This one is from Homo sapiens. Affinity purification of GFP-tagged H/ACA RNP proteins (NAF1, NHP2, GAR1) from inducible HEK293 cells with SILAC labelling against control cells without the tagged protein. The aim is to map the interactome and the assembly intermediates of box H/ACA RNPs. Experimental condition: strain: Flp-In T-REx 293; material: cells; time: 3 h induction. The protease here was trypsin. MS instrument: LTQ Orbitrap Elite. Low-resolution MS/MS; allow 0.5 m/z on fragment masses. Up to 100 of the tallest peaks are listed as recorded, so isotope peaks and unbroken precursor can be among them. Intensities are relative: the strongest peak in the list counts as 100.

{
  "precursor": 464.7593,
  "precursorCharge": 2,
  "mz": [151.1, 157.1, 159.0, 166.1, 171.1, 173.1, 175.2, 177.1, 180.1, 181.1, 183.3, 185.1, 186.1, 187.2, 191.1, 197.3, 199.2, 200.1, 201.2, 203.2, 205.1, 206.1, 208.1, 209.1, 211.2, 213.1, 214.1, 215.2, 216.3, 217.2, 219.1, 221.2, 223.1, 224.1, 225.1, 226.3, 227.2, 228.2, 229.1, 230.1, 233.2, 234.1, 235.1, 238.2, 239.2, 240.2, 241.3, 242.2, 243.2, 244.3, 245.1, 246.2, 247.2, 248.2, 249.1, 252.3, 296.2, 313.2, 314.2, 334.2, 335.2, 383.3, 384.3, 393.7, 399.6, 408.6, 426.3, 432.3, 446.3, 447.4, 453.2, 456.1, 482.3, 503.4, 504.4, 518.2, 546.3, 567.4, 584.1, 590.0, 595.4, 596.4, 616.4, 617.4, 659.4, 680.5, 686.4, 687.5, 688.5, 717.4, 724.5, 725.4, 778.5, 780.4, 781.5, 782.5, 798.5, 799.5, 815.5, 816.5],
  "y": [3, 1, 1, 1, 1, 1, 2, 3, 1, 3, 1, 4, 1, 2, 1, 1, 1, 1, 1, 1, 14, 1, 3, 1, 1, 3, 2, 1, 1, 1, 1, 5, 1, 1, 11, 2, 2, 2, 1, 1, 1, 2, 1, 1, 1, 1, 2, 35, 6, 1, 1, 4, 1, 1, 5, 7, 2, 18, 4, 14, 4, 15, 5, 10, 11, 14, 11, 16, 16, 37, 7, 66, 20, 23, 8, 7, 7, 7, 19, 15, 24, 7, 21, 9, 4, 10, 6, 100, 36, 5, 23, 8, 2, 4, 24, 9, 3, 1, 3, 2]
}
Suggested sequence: FGELVMTK(+4.03)
Confidence in the match: 0.99
Modifications: a SILAC label on K8 | Formula: C42H65[2H]4N9O12S | Error: +0.3 ppm | Explained intensity: 36% | Backbone bonds with an ion: 7 of 7 | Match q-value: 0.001 | Protein match: Trifunctional enzyme subunit alpha, mitochondrial (HADHA, P40939) | Stretches of unproven order: none
Peak labels:
151.1 y1
252.3 y2
383.3 y3
482.3 y4
595.4 y5
724.5 y6
781.5 y7
205.1 b2
334.2 b3
447.4 b4
546.3 b5
778.5 b7
659.4 b6-H2O
177.1 a2
456.1 prec-H2O++
384.3 y3 M+1
596.4 y5 M+1
725.4 y6 M+1
782.5 y7 M+1